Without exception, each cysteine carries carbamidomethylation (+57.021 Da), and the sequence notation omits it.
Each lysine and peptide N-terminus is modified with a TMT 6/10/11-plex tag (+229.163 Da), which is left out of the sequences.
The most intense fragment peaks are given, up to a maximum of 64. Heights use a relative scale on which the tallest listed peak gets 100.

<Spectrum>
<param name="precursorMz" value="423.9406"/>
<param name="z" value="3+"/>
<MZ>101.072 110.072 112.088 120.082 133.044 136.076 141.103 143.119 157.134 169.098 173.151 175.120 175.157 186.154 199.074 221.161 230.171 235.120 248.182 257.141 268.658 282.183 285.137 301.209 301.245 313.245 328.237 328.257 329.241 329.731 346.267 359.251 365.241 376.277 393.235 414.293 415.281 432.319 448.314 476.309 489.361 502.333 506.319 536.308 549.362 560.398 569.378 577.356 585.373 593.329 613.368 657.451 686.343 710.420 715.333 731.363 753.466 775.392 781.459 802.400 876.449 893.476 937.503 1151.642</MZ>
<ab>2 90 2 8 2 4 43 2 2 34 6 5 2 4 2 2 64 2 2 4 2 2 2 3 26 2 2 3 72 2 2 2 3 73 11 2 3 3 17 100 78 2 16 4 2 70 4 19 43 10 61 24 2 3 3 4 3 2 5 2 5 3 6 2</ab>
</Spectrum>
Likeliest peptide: VFHPALK (0.99)
Mass error: -0.9 ppm; Intensity explained: 84%; Backbone bonds with an ion: 6 of 6; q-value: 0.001; Protein: O-succinylhomoserine sulfhydrylase (metB, Q0K8I3)
Assignments: b2 (476.31), H immonium (110.07), y2 (489.36), y1 (376.28), b1 (329.24), y3 (560.40), tag ion (230.17), b3 (613.37), int PA-CO (141.10), a3 (585.37), int PA (169.10), a1 (301.25), y4 (657.45), a2 (448.31), F immonium (120.08), b5 (781.46), int FH-CO (257.14), a5 (753.47), b4 (710.42), int PAL (282.18), int FH (285.14), int HP (235.12), y1-NH3 (359.25)

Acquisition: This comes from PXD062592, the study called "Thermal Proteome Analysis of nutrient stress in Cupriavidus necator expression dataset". Organism of origin: Cupriavidus necator H16. Experimental condition: strain: H16; material: cells. The enzyme used for digestion was trypsin. The peptides were measured on Q Exactive. Fragment peaks have been charge-reduced to 1+ wherever their charge could be determined.